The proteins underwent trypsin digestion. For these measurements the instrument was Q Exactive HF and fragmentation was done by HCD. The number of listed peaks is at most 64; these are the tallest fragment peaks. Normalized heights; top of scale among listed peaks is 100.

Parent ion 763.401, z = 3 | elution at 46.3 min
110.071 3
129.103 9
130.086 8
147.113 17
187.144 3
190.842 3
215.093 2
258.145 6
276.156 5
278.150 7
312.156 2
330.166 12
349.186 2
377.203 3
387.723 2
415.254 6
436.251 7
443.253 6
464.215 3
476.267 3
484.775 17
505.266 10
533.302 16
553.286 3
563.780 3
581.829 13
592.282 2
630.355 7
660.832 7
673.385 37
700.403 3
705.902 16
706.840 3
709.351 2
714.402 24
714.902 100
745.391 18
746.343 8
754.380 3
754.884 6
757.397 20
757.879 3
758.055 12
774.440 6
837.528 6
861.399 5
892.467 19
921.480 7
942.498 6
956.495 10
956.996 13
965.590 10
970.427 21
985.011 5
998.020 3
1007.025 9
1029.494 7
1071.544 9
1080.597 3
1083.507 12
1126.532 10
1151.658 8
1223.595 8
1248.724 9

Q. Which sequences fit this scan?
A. RSRVFQPPPPPPAPSGDGATEK
Probability: 99%

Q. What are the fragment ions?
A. 714.402 [b13++], 757.397 [parent-H2O+++], 892.467 [b17++], 484.775 [b8++], 147.113 [y1+], 533.302 [b9++], 581.829 [b10++], 956.996 [b19++ iso1], 1126.532 [y12+], 505.266 [y5+], 956.495 [b19++], 1007.025 [b20++], 1071.544 [b21++], 129.103 [y1-H2O+], 1223.595 [y13+], 130.086 [y1-NH3+], 630.355 [b11++], 1029.494 [y11+], 436.251 [b7++], 660.832 [y14++], 258.145 [y2-H2O+], 774.440 [b6+], 861.399 [y9+], 276.156 [y2+], 757.879 [y16++], 377.203 [y3+], 563.780 [y12++], 998.020 [b20-H2O++], 476.267 [b8-NH3++], 709.351 [y15++], 387.723 [b6++]

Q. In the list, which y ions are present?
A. y1, y2, y3, y5, y9, y11, y12, y13, y14, y15 and y16.

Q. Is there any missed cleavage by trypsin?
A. The peptide has 2, after R1 and R3.